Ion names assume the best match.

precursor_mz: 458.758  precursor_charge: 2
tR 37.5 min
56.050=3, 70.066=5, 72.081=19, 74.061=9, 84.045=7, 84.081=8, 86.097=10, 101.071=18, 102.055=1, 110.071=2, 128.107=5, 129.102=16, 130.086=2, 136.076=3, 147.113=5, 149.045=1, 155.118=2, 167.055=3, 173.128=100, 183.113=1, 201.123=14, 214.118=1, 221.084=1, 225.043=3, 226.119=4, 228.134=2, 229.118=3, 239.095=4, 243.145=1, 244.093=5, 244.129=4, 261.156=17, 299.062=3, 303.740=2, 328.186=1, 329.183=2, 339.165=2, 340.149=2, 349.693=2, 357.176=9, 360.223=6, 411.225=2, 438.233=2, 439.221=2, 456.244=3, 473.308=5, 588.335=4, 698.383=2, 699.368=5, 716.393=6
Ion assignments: a(2) at 173.128 | immonium V at 72.081 | immonium Q at 101.071 | y(2) at 261.156 | y(1)-H2O at 129.102 | b(2) at 201.123 | immonium L/I at 86.097 | a(1) at 74.061 | int(QDL) at 357.176 | immonium K-NH3 at 84.081 | immonium Q-NH3 at 84.045 | y(3) at 360.223 | y(6) at 716.393 | y(1) at 147.113 | int(QD) at 244.093 | y(6)-NH3 at 699.368 | y(4) at 473.308 | y(2)-NH3 at 244.129 | y(5) at 588.335 | int(DL) at 229.118 | int(VQDL) at 456.244 | y(1)-NH3 at 130.086 | y(6)-H2O at 698.383 | y(6)-H2O^2 at 349.693 | b(3) at 329.183 | int(VQ) at 228.134 | y(2)-H2O at 243.145 | b(2)-H2O at 183.113 | int(VN) at 214.118 | int(DLV) at 328.186
Top hit: TVQDLVNK
P(correct): 0.99
Formula: C39H69N11O14
Calculated monoisotopic mass: 915.5025 Da
Source protein: Acyl carrier protein (acpP, A0A3F3GZH4)
Location: 67-74
Species: Fructobacillus tropaeoli
Observed mass: 915.501 Da
Order not shown by the fragments: T1-V2

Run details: Sample organism: Fructobacillus tropaeoli. Conditions of this sample: strain: CRL 2034; material: cell-free extract; medium: MRSf; time: 24 h growth; extract: size-exclusion chromatography selenium peak fraction, trypsin digest. The proteins underwent trypsin digestion. Fragmentation was carried out by HCD, with Q Exactive HF as the instrument.